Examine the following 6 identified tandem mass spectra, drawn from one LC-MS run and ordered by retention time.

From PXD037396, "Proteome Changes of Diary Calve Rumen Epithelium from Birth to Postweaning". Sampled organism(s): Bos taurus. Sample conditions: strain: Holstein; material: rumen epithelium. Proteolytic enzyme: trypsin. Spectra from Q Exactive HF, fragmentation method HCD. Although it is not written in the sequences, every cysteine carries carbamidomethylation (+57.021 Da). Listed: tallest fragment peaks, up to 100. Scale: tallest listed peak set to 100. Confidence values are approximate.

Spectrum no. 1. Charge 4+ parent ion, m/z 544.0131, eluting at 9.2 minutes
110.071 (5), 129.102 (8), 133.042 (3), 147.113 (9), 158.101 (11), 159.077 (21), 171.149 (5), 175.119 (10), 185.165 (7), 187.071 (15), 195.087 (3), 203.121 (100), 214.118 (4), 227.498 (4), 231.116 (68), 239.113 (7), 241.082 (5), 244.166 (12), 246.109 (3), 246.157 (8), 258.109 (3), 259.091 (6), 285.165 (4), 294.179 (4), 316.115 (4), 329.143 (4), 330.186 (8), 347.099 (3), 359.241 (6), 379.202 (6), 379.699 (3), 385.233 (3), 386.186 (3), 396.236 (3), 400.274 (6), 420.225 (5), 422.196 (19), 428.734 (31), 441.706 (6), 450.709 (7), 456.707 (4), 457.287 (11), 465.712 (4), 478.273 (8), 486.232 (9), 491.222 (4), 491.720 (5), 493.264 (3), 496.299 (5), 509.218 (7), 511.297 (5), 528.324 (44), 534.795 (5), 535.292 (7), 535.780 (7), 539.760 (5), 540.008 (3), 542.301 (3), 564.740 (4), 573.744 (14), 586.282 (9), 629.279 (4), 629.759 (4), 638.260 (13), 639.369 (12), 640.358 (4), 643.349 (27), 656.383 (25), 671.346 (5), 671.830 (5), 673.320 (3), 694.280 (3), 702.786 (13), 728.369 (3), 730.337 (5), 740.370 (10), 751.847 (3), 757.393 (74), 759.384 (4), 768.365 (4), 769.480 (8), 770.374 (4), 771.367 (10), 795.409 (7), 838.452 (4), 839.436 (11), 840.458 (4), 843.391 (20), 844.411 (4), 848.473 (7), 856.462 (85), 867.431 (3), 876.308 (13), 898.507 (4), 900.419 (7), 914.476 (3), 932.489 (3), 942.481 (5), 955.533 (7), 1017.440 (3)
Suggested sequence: RKQEECGEEEELQQRPK
Assignment confidence: high
Formula: C87H145N29O34S | From protein: Trichohyalin (TCHH, A0A3Q1LZM5) | Residues the ladder does not order: R1-E4, G7-E8, Q14-R15
Fragment ions: 129.102 [y1-H2O]; 133.042 [Imm-C(cam)]; 147.113 [y1]; 244.166 [y2]; 316.115 [int GEE]; 347.099 [int ECG]; 385.233 [y6²⁺]; 396.236 [b3-NH3]; 509.218 [b8²⁺]; 511.297 [y4-NH3]; 528.324 [y4]; 539.760 [precursor-NH3⁴⁺]; 540.008 [precursor-NH3⁴⁺ M+1]; 542.301 [b4]; 564.740 [b9-H2O²⁺]; 573.744 [b9²⁺]; 629.759 [b10-NH3²⁺]; 638.260 [b10²⁺]; 643.349 [a5]; 656.383 [y5]; 671.346 [b5]; 671.830 [y11²⁺]; 694.280 [b11-NH3²⁺]; 702.786 [b11²⁺]; 751.847 [y12²⁺]; 898.507 [y7]; 1017.440 [b8]

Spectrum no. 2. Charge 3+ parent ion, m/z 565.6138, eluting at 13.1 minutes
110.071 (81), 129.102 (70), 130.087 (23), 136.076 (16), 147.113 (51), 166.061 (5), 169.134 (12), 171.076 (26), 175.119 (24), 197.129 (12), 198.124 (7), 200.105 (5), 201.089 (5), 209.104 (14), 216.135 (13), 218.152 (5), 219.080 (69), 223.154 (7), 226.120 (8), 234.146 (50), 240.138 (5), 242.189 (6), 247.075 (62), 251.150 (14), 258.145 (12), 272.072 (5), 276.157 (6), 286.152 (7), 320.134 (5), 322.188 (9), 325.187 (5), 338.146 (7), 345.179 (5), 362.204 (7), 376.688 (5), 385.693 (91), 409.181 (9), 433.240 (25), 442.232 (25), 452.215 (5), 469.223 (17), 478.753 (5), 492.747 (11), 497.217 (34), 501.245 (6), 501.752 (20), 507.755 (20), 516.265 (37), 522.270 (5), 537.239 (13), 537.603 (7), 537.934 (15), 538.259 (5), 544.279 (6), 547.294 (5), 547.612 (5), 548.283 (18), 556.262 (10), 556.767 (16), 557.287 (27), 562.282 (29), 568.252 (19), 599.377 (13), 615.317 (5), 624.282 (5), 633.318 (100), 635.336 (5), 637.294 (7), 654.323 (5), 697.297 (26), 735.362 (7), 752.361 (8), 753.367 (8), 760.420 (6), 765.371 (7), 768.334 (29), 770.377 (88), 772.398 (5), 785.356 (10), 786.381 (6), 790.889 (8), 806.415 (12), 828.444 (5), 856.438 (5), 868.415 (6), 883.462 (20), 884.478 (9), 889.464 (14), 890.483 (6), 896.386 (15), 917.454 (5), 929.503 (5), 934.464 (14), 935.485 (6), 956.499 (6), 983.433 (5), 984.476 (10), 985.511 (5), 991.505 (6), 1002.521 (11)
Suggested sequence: NKTNNQKGASSTWMK
Assignment confidence: fairly high
Formula: C70H115N23O24S | From protein: CCAAT/enhancer-binding protein zeta (CEBPZ, F1MHM7) | Residues the ladder does not order: K2-N5, Q6-K7, G8-A9, S11-M14
Fragment ions: 129.102 [y1-H2O]; 130.087 [y1-NH3]; 147.113 [y1]; 226.120 [b2-NH3]; 478.753 [b9²⁺]; 522.270 [b10²⁺]; 556.767 [b11-H2O²⁺]; 562.282 [y10²⁺]; 790.889 [y14²⁺]; 828.444 [b7]; 868.415 [b8-NH3]; 956.499 [b9]

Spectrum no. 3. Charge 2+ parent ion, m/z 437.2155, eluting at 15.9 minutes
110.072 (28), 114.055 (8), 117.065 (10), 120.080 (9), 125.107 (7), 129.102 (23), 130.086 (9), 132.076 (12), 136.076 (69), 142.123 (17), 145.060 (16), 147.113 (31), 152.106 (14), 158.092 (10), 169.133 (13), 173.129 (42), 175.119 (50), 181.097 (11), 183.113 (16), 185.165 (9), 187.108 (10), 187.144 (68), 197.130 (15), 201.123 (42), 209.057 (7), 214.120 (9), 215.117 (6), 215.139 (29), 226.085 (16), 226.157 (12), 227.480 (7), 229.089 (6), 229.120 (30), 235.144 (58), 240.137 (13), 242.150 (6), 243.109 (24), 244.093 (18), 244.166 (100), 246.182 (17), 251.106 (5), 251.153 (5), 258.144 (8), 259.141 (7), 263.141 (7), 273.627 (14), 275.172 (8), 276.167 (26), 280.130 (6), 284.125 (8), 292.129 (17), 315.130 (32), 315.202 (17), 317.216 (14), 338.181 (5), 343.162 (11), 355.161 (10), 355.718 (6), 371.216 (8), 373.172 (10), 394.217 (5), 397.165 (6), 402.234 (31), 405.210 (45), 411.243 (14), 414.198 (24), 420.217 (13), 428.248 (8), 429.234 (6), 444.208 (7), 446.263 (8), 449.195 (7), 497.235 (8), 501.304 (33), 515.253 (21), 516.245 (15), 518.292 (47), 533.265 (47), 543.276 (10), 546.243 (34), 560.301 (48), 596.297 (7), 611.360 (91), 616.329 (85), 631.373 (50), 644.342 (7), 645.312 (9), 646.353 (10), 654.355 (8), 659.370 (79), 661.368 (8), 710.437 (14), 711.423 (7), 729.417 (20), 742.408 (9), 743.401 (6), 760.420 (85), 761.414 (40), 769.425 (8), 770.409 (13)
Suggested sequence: LDVPCGGR
Assignment confidence: fairly high
Formula: C35H60N12O12S | From protein: Collagen type IV alpha 2 chain (COL4A2, F1N7Q7) | Residues the ladder does not order: L1-D2, C5-G7
Fragment ions: 158.092 [y1-NH3]; 175.119 [y1]; 201.123 [a2]; 215.117 [y2-NH3]; 229.120 [b2]; 273.627 [y5²⁺]; 449.195 [y4]; 546.243 [y5]; 645.312 [y6]
Apparently also in the isolation window: LTVNEAVK, 2+, precursor 437.26. Ions: 147.113 [y1]; 215.139 [b2]; 246.182 [y2]; 317.216 [y3]; 428.248 [b4]; 446.263 [y4]; 560.301 [y5]; 659.370 [y6]; 760.420 [y7]

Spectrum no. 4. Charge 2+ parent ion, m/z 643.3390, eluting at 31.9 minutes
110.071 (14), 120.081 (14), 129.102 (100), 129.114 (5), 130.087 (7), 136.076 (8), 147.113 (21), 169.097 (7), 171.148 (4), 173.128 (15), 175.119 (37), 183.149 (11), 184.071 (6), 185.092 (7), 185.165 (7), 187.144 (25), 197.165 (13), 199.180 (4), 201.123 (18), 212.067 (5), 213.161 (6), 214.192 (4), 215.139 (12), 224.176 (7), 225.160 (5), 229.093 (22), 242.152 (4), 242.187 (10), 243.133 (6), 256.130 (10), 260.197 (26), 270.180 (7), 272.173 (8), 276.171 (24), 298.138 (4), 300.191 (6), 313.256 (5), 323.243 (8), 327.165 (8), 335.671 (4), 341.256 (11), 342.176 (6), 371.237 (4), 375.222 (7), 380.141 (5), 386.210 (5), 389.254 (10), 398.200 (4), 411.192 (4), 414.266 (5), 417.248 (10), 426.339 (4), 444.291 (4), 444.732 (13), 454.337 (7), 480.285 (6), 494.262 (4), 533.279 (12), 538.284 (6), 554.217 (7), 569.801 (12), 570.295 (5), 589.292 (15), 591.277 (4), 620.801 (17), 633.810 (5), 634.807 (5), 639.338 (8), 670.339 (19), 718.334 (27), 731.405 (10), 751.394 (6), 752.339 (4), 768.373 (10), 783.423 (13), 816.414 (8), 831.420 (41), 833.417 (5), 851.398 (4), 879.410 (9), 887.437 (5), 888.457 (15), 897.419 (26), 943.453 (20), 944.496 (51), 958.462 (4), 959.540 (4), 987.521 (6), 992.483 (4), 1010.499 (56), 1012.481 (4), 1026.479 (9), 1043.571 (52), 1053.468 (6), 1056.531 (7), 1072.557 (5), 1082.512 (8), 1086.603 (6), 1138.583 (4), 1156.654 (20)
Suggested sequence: FKLEETYDLK
Assignment confidence: high
Formula: C60H92N12O19 | From protein: Serpin B10 (SERPINB10, A5PJK0) | Residues the ladder does not order: none
Fragment ions: 120.081 [Imm-F]; 129.102 [y1-H2O]; 130.087 [y1-NH3]; 136.076 [Imm-Y]; 147.113 [y1]; 242.187 [y2-H2O]; 260.197 [y2]; 276.171 [b2]; 371.237 [b3-H2O]; 375.222 [y3]; 389.254 [b3]; 538.284 [y4]; 569.801 [y9²⁺]; 570.295 [b9²⁺]; 639.338 [y5]; 768.373 [y6]; 879.410 [y7-H2O]; 897.419 [y7]; 992.483 [y8-H2O]; 1010.499 [y8]; 1026.479 [b8]; 1138.583 [y9]

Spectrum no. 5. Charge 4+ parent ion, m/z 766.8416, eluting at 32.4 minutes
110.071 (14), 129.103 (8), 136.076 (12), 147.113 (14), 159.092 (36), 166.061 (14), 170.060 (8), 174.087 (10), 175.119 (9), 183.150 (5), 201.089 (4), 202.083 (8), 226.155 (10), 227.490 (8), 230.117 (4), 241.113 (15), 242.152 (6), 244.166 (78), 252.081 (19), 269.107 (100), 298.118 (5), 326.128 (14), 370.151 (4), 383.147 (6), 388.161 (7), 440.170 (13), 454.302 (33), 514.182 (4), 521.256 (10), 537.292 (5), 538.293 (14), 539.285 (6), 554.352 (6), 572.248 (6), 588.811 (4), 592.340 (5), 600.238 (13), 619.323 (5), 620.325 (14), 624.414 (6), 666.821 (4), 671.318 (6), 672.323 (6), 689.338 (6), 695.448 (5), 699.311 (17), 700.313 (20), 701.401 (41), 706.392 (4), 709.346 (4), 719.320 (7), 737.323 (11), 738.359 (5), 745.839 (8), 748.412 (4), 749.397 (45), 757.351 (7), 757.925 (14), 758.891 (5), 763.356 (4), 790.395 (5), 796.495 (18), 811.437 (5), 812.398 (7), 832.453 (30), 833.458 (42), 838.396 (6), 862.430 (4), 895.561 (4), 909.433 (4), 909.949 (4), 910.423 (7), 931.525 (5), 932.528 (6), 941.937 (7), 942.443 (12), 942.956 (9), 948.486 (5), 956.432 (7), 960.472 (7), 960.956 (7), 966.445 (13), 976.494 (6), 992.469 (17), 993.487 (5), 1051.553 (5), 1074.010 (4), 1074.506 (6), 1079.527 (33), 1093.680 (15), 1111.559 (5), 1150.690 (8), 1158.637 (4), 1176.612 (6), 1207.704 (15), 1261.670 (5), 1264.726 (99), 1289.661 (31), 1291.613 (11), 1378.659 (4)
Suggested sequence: NSWQEGDTYTCVVM[+15.9949]HEALHNHYTQK
Assignment confidence: fairly high
Formula: C131H190N38O44S2 | Residues the ladder does not order: N1-S2, Q4-T8, C11-V12, V13-M14, H15-E16, A17-H19, N20-H21, Y22-Q24
Fragment ions: 110.071 [Imm-H]; 129.103 [y1-H2O]; 136.076 [Imm-Y]; 147.113 [y1]; 159.092 [Imm-W]; 174.087 [a2]; 202.083 [b2]; 370.151 [b3-H2O]; 388.161 [b3]; 539.285 [y4]; 689.338 [y11²⁺]; 790.395 [y6]; 812.398 [y13²⁺]; 909.433 [y7-H2O]; 910.423 [y7-NH3]; 941.937 [y15²⁺]; 942.443 [y15²⁺ M+1]; 960.472 [y16-CH4SO²⁺]; 992.469 [y16²⁺]; 1074.010 [y17²⁺]; 1074.506 [y17²⁺ M+1]; 1111.559 [y9]

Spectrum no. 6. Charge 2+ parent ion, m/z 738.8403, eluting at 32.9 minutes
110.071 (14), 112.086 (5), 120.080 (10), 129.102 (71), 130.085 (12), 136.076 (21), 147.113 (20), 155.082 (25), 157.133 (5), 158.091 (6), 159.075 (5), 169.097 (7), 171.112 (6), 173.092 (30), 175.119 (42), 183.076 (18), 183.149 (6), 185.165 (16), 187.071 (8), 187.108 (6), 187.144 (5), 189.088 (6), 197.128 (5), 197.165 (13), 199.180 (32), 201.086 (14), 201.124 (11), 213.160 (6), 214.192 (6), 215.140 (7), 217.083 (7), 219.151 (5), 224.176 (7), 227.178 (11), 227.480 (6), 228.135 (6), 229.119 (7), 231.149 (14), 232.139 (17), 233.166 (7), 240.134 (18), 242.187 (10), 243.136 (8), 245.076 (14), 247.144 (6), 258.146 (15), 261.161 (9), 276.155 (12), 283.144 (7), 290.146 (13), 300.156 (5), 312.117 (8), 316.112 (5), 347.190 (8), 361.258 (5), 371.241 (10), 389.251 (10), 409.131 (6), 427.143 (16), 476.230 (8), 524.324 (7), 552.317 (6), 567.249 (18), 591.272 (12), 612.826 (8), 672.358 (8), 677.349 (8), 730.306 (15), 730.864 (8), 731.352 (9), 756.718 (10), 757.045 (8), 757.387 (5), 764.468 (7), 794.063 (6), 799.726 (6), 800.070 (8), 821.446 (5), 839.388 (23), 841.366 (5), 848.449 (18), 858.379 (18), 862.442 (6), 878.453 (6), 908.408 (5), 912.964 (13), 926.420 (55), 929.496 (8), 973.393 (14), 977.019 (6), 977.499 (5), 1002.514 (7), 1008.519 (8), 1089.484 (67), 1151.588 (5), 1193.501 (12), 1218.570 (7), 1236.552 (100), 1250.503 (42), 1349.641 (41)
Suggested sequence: LLGGYDQYGYDGR
Assignment confidence: high
Formula: C66H93N17O22 | Residues the ladder does not order: G4-Y5, G9-D11
Fragment ions: 112.086 [Imm-R-NH3]; 136.076 [Imm-Y]; 158.091 [y1-NH3]; 175.119 [y1]; 199.180 [a2]; 227.178 [b2]; 232.139 [y2]; 567.249 [y5]; 730.306 [y6]; 858.379 [y7]; 973.393 [y8]; 1193.501 [y10]; 1250.503 [y11]